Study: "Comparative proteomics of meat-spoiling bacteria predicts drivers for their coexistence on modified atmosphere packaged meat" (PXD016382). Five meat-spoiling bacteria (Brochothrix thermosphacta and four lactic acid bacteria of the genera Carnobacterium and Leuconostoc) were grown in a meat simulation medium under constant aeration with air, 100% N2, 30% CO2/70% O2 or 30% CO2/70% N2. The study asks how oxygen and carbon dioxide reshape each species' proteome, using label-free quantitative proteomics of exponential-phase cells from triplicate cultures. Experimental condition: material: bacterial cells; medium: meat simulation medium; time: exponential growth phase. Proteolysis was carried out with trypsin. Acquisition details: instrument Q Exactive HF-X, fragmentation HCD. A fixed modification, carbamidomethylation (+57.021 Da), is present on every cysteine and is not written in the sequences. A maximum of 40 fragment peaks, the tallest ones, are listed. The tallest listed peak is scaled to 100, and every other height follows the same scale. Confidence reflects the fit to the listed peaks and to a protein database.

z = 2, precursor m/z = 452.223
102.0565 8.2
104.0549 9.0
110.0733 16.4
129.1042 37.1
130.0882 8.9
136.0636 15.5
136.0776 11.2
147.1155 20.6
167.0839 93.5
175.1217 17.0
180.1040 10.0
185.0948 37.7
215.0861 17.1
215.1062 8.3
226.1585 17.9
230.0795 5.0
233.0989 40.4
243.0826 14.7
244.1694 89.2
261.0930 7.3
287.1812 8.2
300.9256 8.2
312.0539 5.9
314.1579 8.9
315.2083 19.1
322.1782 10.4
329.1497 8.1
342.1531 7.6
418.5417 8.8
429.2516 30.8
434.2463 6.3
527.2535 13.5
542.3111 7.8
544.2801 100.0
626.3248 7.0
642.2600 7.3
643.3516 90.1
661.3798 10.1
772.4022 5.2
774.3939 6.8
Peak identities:
  147.1155 y1 +K
  244.1694 y2 +P
  315.2083 y3 +A
  429.2516 y4 +N
  544.2801 y5 +D
  643.3516 y6 +V
  322.1782 y6^2+
  774.3939 y7 +M
  261.0930 b2 +EM
  129.1042 y1-H2O
  130.0882 y1-NH3
  226.1585 y2-H2O
  527.2535 y5-NH3
  626.3248 y6-NH3
  243.0826 b2-H2O
  342.1531 b3-H2O
  642.2600 b6-H2O
  102.0565 a1
  233.0989 a2
  215.1062 internal-VD
  230.0795 internal-DN
  329.1497 internal-VDN
  104.0549 imm. M
Sequence: EMVDNAPK
Reliability: 99%
Chemical formula: C37H62N10O14S; Calculated monoisotopic mass: 902.4168 Da; Matched intensity: 66%; Bonds covered: 7 of 7; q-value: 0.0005; Taxon: Brochothrix thermosphacta; Precursor neutral mass: 902.431 Da; Residues whose order the peaks leave open: none